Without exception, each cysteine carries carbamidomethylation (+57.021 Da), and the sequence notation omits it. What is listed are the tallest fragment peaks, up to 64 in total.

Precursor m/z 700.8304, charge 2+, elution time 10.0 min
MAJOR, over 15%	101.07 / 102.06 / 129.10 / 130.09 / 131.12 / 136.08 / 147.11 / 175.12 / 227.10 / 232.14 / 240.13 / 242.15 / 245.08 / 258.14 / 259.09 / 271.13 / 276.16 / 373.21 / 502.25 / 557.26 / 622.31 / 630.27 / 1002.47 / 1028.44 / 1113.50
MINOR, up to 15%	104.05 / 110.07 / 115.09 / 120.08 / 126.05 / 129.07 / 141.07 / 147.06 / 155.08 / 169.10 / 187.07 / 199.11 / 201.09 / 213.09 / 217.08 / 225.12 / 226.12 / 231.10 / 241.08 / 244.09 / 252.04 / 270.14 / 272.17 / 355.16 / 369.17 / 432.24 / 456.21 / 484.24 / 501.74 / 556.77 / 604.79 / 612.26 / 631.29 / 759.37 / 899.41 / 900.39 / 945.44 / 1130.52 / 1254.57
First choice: (+42.01)-DLQGGEKEEPEK - 99%
Elemental formula: C58H93N15O25; Theoretical neutral mass: 1399.6467 Da; Precursor error: -0.3 ppm; From protein: Synaptotagmin-2 (SYT2, Q8N9I0); Location: 259-270; Measured neutral mass: 1399.646 Da
Identified fragments: y1-H2O+ at 129.10; y3+ at 373.21; y9+ at 1002.47; y1+ at 147.11; imm(Q) at 101.07; y1-NH3+ at 130.09; int LQ at 242.15; b2+ at 271.13; imm(E) at 102.06; y10-NH3+ at 1113.50; int EP at 227.10; y4+ at 502.25; y10-NH3++ at 557.26; y2-H2O+ at 258.14; y11++ at 622.31; b9+ at 1028.44; y2+ at 276.16; int EE at 259.09; y8+ at 945.44; y10+ at 1130.52; int GE at 187.07; int EP-CO at 199.11; y4-H2O+ at 484.24; b4+ at 456.21; b8+ at 899.41; b11+ at 1254.57; int GGE at 244.09; y5+ at 631.29; int EE-H2O at 241.08; y10-H2O++ at 556.77; y6+ at 759.37; int EE-CO at 231.10; y9++ at 501.74

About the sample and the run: The sample was taken from Homo sapiens. Recorded for this sample: run type: fraction series; material: post-mortem brain tissue; clinical group: dementia; fraction: ERLIC fraction 17. Digestion was done with trypsin. Precursors were fragmented using HCD.